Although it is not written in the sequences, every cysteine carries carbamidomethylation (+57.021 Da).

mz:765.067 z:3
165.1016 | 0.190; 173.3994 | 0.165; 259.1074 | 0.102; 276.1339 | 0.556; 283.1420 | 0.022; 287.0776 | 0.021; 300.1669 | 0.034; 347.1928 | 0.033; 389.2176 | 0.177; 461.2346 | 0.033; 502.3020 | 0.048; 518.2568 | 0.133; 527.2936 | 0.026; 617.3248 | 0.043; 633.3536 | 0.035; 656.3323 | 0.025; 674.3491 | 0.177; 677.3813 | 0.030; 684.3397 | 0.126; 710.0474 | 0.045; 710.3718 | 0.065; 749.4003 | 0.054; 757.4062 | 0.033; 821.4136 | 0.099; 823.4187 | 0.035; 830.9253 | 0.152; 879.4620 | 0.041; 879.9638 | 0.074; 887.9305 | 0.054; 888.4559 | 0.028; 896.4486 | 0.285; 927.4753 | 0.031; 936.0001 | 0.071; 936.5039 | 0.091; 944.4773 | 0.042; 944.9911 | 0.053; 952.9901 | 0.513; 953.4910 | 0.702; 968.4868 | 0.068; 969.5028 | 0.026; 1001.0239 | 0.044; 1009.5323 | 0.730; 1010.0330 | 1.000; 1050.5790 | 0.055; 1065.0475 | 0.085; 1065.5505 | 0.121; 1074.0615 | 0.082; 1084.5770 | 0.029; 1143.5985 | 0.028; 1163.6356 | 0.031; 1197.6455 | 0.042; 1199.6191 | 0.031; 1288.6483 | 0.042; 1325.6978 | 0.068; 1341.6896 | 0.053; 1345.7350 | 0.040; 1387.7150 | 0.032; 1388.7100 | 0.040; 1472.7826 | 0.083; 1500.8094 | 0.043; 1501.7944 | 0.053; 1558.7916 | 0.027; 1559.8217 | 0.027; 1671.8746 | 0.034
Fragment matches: 347.1928: y3, 461.2346: y4, 518.2568: y5, 617.3248: y6, 674.3491: y7, 821.4136: y8, 968.4868: y9, 1341.6896: y12, 749.4003: y13++, 830.9253: y14++, 896.4486: y15++, 952.9901: y16++, 1009.5323: y17++, 276.1339: b2, 389.2176: b3, 502.3020: b4, 1325.6978: b10, 1472.7826: b11, 656.3323: y7-H2O, 887.9305: y15-NH3++, 944.4773: y16-NH3++, 1001.0239: y17-NH3++, 259.1074: b2-NH3, 879.4620: b14-H2O++, 879.9638: b14-NH3++, 1065.0475: b18-NH3++, 300.1669: internal GNK, 953.4910: y16++ iso1, 1010.0330: y17++ iso1, 1065.5505: b18-NH3++ iso1
Suggested sequence: FQILMYRPLYFFGVGNKAE
Match confidence: 99%
Modified residues: none
Calculated mass: 2292.1765 Da
Share of listed intensity explained: 77%
Source protein: Periplasmic oligopeptide-binding protein (oppA, A0A0D8FXN5)
Position in protein: 89-107
Measured neutral mass: 2292.179 Da
Cleavage: one end was not made by the enzyme
Order taken from the database: F1-Q2, P8-Y10, K17-E19

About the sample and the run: The sample material stems from Ferrimicrobium acidiphilum DSM 19497. Recorded for this sample: run type: fraction series; strain: DSM 19497; material: cells; fraction: basic reverse phase fraction 10. Enzyme: trypsin. Acquisition details: instrument Orbitrap Fusion, fragmentation HCD.